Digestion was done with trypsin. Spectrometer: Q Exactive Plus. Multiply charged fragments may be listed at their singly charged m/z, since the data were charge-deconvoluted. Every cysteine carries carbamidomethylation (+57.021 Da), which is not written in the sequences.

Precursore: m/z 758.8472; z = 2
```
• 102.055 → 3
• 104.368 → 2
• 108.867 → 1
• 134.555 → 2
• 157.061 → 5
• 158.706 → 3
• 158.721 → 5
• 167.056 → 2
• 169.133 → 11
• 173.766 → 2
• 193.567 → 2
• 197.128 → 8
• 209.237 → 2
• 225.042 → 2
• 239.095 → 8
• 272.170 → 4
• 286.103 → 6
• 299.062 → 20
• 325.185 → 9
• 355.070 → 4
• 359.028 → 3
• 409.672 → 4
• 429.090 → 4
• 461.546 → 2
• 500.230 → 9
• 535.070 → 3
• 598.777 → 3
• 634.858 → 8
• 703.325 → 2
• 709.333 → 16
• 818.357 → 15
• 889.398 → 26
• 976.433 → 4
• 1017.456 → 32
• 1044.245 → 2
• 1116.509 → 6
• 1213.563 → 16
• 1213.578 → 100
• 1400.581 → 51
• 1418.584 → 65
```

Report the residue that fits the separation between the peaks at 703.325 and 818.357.
The match is aspartate (D): gap 115.032, residue mass 115.027.

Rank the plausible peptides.
SSEPVQADESQSPR
Est. probability: 99%
Not ruled out: none

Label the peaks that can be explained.
- imm(E), 102.055
- b2-18, 157.061
- PV-28 internal, 169.133
- PV internal, 197.128
- y2, 272.170
- b3-18, 286.103
- PVQ internal, 325.185
- b5, 500.230
- y11-17^2+, 598.777
- y6, 703.325
- y7, 818.357
- y8, 889.398
- y9, 1017.456
- y10, 1116.509
- y11, 1213.578

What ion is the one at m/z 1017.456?
That's y9 at m/z 1017.456, in other words the last 9 residues (QADESQSPR), charge 1+.

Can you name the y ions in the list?
y2, y6, y7, y8, y9, y10 and y11.